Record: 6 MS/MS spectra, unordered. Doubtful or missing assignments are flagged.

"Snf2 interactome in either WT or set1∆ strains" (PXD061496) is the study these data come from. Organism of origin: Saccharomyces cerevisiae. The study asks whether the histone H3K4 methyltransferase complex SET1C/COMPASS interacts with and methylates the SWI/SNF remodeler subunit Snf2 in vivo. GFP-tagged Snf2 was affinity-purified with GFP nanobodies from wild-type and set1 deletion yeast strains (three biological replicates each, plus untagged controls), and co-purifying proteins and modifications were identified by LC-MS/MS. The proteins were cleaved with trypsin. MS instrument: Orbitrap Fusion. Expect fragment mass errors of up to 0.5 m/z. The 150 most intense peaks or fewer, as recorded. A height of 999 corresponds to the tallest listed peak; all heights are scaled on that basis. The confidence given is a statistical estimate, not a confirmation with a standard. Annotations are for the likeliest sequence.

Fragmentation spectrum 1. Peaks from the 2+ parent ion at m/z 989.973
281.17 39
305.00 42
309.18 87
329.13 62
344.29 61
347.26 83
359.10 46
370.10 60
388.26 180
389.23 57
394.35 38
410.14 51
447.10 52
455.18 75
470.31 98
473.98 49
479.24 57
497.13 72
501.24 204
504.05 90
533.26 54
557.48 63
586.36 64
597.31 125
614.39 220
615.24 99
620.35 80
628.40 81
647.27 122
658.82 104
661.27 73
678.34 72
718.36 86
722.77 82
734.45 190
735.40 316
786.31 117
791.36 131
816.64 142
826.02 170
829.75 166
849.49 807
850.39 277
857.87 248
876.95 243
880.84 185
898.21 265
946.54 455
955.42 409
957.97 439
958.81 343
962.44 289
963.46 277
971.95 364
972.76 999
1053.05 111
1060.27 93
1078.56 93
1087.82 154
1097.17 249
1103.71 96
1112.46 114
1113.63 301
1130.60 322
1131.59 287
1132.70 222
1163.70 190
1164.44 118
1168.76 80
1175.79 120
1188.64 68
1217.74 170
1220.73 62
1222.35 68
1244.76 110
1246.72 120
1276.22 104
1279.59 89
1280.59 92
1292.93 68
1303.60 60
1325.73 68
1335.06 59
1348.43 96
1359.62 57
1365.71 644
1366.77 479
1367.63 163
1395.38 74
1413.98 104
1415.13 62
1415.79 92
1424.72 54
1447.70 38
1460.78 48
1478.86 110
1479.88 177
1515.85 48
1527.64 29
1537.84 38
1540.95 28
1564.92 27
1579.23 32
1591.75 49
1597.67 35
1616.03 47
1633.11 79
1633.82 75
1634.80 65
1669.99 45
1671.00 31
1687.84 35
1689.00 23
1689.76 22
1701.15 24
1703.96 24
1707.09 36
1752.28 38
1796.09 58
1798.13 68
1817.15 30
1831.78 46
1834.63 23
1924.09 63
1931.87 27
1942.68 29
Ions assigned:
y3 +AEK 347.26
y5 +SV 533.26
y6 +S 620.35
y7 +N[Deamidated] 735.40
y8 +N 849.49
y9 +I 962.44
y11 +SN 1163.70
y13 +SD 1365.71
y14 +I 1478.86
y15 +L 1591.75
b3 +C[Carbamidomethyl]LN 388.26
b4 +L 501.24
b5 +I 614.39
b10 1130.60
b11 +N 1244.76
b12 +N[Deamidated] 1359.62
b16 1703.96
y7-NH3 718.36
y14-H2O 1460.78
y16-H2O 1687.84
b5-NH3 597.31
b10-NH3 1113.63
b14-H2O 1515.85
a5 586.36
b3 M+1 389.23
b5 M+1 615.24
y8 M+1 850.39
b10 M+1 1131.59
y13 M+1 1366.77
y16-H2O M+1 1689.00
Proposed peptide: C[Carbamidomethyl]LNLISDSNINN[Deamidated]SSVAEK - 90%; alternatively C[Carbamidomethyl]LNLISDSNIN[Deamidated]NSSVAEK - 5%
Matched intensity: 34%; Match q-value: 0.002; Taxon: Saccharomyces cerevisiae

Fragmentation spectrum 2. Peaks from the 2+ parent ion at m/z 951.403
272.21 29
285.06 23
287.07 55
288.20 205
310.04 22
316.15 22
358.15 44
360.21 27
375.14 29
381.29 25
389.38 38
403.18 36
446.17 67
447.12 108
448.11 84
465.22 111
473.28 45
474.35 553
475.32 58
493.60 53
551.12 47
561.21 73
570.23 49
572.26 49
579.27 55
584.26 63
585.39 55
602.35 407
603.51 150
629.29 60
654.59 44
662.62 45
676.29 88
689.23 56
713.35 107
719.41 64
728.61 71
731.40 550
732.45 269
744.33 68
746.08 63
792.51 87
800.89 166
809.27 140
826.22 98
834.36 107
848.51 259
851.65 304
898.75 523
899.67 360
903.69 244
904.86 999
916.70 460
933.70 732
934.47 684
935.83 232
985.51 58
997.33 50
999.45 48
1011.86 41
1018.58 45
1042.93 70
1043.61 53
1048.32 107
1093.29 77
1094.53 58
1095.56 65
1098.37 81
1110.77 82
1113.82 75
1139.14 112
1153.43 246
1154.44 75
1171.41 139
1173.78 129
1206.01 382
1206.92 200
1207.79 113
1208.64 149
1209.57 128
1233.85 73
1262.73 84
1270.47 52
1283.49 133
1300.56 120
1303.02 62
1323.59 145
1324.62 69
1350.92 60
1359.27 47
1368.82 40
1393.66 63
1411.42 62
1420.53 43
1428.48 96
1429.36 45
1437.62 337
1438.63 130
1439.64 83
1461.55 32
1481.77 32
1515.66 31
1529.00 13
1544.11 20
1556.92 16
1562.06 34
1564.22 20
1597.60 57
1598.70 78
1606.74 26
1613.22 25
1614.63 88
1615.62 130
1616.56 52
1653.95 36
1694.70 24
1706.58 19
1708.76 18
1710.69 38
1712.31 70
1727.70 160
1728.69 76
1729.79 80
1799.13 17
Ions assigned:
y2 +LR 288.20
y3 +W 474.35
y4 +Q 602.35
y5 +E 731.40
y9 1208.64
y10 +D 1323.59
y11 +N 1437.62
y11++ 719.41
y12++ +Y 800.89
y13++ +T 851.65
b4 465.22
b5 +N 579.27
b10 1171.41
b11 +E 1300.56
b12 +Q 1428.48
b13 +W 1614.63
b14 +L 1727.70
y4-H2O 584.26
y5-H2O 713.35
y11-NH3 1420.53
b4-H2O 447.12
b5-H2O 561.21
b6-H2O 676.29
b10-H2O 1153.43
b11-NH3 1283.49
b12-NH3 1411.42
b13-NH3 1597.60
b14-NH3 1710.69
y3 M+1 475.32
y4 M+1 603.51
y5 M+1 732.45
y9 M+1 1209.57
y10 M+1 1324.62
b12 M+1 1429.36
y11 M+1 1438.63
b14 M+1 1728.69
Proposed peptide: [Formyl]-TATYNDNM[Oxidation]SEEQWLR - 40%; alternatively T[Formyl]ATYNDNM[Oxidation]SEEQWLR - 35%; alternatively TAT[Formyl]YNDNM[Oxidation]SEEQWLR - 15%
Taxon: Saccharomyces cerevisiae

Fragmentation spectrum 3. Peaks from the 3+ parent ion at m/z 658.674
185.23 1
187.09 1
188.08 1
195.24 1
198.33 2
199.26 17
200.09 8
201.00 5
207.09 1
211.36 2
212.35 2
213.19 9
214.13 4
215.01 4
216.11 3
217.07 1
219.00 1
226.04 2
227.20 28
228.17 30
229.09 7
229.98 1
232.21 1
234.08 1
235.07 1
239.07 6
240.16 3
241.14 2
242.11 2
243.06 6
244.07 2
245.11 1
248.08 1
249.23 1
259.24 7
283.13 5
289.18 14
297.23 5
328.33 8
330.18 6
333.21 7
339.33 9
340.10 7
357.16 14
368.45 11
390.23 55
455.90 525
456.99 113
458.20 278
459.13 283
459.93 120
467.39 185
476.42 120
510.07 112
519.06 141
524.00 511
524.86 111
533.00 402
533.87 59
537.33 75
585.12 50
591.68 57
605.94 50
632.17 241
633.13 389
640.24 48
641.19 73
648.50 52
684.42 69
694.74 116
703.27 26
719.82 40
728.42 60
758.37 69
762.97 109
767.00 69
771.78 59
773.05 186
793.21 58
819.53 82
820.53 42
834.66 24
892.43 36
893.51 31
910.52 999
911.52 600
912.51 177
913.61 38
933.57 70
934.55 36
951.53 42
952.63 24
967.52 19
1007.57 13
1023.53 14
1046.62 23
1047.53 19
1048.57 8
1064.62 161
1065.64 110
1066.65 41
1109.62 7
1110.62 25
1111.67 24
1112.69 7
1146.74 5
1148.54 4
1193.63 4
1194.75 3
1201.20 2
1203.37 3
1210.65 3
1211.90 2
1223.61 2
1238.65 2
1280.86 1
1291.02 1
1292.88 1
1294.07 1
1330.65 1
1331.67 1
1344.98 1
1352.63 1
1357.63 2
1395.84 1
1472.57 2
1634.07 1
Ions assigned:
y3 +TNR 390.23
y4 +F 537.33
y5 +F 684.42
y7 +PE 910.52
y7++ 455.90
y9 +SL 1110.62
b8 951.53
b8++ 476.42
b9 +L 1064.62
b9++ 533.00
b13++ 793.21
y7-H2O 892.43
b8-H2O 933.57
b8-H2O++ 467.39
b9-H2O 1046.62
b9-H2O++ 524.00
y7 M+1 911.52
b8 M+1 952.63
b9-H2O M+1 1047.53
b9 M+1 1065.64
Proposed peptide: IH[Carbamidomethyl]SIEVQSLPEFFTNR - 30%; alternatively [Carbamidomethyl]-IHSIEVQSLPEFFTNR - 25%; alternatively IHSIE[Carbamidomethyl]VQSLPEFFTNR - 15%

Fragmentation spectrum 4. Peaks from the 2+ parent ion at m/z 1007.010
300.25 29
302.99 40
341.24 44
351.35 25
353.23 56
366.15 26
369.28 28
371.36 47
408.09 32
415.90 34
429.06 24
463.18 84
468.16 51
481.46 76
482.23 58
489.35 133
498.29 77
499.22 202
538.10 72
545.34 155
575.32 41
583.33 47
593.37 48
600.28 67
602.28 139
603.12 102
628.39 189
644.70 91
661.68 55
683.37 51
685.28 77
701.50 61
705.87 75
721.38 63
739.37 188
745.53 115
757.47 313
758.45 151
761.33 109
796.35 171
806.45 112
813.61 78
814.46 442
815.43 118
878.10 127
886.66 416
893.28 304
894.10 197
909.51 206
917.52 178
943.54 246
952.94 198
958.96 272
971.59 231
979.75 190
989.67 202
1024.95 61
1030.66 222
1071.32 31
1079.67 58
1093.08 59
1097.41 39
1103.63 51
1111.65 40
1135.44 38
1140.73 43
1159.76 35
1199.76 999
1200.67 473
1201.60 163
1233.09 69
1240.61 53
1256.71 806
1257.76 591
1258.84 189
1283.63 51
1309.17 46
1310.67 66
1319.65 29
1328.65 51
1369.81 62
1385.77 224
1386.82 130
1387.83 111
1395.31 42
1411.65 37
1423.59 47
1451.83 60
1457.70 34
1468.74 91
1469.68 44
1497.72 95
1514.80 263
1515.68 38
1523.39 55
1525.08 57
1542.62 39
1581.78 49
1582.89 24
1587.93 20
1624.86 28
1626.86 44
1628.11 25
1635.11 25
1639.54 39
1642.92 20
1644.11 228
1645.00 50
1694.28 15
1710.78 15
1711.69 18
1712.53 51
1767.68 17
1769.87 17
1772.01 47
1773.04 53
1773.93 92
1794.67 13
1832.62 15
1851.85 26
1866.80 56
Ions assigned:
y5 545.34
y7 +TV 745.53
y11 1199.76
y12 +E[Carbamidomethyl] 1385.77
y13 +E 1514.80
y15 +KE 1772.01
y15++ 886.66
b4 499.22
b5 +E 628.39
b6 +E[Carbamidomethyl] 814.46
b11 1369.81
b12 +V 1468.74
b13 +I 1581.78
b14 +E 1710.78
y13-NH3 1497.72
y14-NH3 1626.86
b3-NH3 353.23
b4-H2O 481.46
b6-H2O 796.35
a10 1240.61
b6 M+1 815.43
y11 M+1 1200.67
y12 M+1 1386.82
b12 M+1 1469.68
y13 M+1 1515.68
b13 M+1 1582.89
b14 M+1 1711.69
y15 M+1 1773.04
Proposed peptide: IQKEEE[Carbamidomethyl]PENNTVIEGVK - 20%; alternatively IQKEE[Carbamidomethyl]EPENNTVIEGVK - 10%; alternatively IQKEEEPENNTVIE[Carbamidomethyl]GVK - 10%; alternatively IQKEEEPE[Carbamidomethyl]NNTVIEGVK - 5%

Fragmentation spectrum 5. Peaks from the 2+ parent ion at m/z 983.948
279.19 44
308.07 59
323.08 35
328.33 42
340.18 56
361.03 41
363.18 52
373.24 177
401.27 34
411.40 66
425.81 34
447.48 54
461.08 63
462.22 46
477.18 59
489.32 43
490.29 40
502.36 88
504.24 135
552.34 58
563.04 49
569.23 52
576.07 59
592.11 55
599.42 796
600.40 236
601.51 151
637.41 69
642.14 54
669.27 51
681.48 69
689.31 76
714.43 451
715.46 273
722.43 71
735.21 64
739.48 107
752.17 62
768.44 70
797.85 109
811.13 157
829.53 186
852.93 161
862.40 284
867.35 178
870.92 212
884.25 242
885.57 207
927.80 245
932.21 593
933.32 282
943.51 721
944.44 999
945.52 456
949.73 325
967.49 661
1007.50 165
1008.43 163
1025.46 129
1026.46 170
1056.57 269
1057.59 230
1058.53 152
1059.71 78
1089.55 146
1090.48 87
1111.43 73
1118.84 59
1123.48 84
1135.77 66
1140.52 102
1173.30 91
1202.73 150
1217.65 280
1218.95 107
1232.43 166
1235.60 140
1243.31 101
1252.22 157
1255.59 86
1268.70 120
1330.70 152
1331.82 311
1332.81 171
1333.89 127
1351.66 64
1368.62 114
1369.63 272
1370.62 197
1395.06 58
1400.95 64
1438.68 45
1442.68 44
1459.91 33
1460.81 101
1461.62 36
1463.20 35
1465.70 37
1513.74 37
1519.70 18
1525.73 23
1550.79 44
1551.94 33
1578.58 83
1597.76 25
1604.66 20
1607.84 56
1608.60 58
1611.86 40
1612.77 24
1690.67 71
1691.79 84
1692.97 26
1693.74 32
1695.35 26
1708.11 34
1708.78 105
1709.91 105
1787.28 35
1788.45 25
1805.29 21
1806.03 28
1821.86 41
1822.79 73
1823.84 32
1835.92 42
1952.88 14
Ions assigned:
y3 +ILK 373.24
y4 +E 502.36
y5 +P 599.42
y6 +D 714.43
y7 +N[Deamidated] 829.53
y8 +N 943.51
y9 +L 1056.57
y11 +NC[Carbamidomethyl] 1330.70
y14++ +C[Carbamidomethyl]FE 884.25
b5 637.41
b11 1368.62
b12 +P 1465.70
y12-NH3 1442.68
b8-NH3 1007.50
b10-H2O 1235.60
b11-NH3 1351.66
b14-NH3 1690.67
y5 M+1 600.40
y6 M+1 715.46
y9 M+1 1057.59
b14-NH3 M+1 1691.79
Proposed peptide: SIC[Carbamidomethyl]FENC[Carbamidomethyl]LNN[Deamidated]DPEILK - 90%
Matched intensity: 28%; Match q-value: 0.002; Taxon: Saccharomyces cerevisiae

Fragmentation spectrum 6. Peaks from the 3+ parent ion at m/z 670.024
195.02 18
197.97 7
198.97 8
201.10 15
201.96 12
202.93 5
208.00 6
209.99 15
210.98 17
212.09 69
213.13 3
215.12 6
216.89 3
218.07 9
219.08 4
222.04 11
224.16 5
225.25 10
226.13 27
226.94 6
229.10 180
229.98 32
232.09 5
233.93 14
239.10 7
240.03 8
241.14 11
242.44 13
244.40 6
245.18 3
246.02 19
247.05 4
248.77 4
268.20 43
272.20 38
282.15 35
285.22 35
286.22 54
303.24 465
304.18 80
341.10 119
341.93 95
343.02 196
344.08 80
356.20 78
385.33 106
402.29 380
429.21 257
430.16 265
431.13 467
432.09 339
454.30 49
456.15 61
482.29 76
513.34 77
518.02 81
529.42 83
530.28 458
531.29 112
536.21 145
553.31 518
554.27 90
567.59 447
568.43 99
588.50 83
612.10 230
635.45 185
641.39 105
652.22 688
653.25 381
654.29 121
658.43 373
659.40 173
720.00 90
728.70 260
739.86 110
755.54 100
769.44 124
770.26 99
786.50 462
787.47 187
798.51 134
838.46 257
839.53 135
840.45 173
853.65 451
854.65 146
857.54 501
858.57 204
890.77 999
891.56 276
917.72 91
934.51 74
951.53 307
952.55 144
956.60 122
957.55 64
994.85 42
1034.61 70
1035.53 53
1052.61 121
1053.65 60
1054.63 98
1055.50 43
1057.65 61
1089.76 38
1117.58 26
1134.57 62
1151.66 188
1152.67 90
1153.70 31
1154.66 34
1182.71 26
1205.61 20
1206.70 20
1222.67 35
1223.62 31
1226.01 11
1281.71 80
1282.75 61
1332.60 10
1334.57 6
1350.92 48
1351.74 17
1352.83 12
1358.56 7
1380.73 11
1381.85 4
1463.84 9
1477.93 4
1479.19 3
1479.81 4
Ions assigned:
y2 +QR 303.24
y3 +V 402.29
y4 +Q 530.28
y5 +Q 658.43
y6 +Q 786.50
y7 +A 857.54
y7++ 429.21
y8 +V 956.60
y9 +T 1057.65
y9++ 529.42
y13++ 728.70
y16++ +PQV 890.77
b2 +NN 229.10
b4 +PQ 454.30
b5 +V 553.31
b8 +VN[Deamidated]A 838.46
b9 +I 951.53
b10 +T 1052.61
b11 +V 1151.66
b12 +A 1222.67
b12++ 612.10
b14++ +QQ 739.86
b16++ +QV 853.65
b17++ +Q 917.72
y2-H2O 285.22
y2-NH3 286.22
y4-NH3 513.34
y5-NH3 641.39
y7-NH3 840.45
b2-NH3 212.09
b5-NH3 536.21
b6-NH3 635.45
b9-NH3 934.51
b10-H2O 1034.61
b10-H2O++ 518.02
b11-H2O++ 567.59
y4 M+1 531.29
b5 M+1 554.27
y5 M+1 659.40
y6 M+1 787.47
y7 M+1 858.57
b9 M+1 952.55
y8 M+1 957.55
b10 M+1 1053.65
b11 M+1 1152.67
b12 M+1 1223.62
Proposed peptide: NNPQVVN[Deamidated]AITVAQQQVQR - 95%
Matched intensity: 63%; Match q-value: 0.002; Taxon: Saccharomyces cerevisiae